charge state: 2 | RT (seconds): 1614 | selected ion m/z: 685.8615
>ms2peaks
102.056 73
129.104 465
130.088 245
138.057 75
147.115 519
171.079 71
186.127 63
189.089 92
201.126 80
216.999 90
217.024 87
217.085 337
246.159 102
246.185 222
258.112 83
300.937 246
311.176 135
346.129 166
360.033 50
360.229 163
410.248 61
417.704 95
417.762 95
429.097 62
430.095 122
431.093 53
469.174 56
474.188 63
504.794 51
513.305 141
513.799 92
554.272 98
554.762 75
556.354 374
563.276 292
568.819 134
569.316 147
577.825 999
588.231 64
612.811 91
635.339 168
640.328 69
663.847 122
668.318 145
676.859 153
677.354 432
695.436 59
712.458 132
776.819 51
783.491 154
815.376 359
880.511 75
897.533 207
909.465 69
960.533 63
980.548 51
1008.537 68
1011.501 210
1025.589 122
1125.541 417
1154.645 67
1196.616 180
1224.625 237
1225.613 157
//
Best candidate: TDEQNARPVNVK (99%)
Modified residues: none; Theoretical neutral mass: 1369.6950 Da; Precursor mass error: +9.8 ppm; Explained intensity: 78%; Bond coverage: 10 of 11; Protein's organism: Leuconostoc gelidum; Precursor neutral mass: 1369.708 Da
Fragment ions:
mz,ion
577.825,y10(2+)
147.115,y1
129.104,y1-H2O
677.354,parent-NH3(2+)
1125.541,b10
556.354,y5
815.376,b7
217.085,b2
563.276,b10(2+)
130.088,y1-NH3
1224.625,b11
246.185,y2
1011.501,b9
897.533,y8
1196.616,a11
635.339,y11(2+)
346.129,b3
360.229,y3
783.491,y7
676.859,parent-H2O(2+)
569.316,y10-NH3(2+)
513.305,y9(2+)
311.176,internal-PVN
568.819,y10-H2O(2+)
712.458,y6
1025.589,y9
554.272,b10-H2O(2+)
189.089,a2
612.811,b11(2+)
258.112,internal-EQ
880.511,y8-NH3
554.762,b10-NH3(2+)
102.056,Imm-E
1154.645,y10
588.231,b5
474.188,b4
410.248,internal-PVNV
695.436,y6-NH3
504.794,y9-NH3(2+)

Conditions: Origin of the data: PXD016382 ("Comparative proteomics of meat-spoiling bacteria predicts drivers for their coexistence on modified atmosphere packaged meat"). The sample: material: bacterial cells; medium: meat simulation medium; time: exponential growth phase. The protease used was trypsin. Note that the data were acquired on Q Exactive HF-X with HCD fragmentation.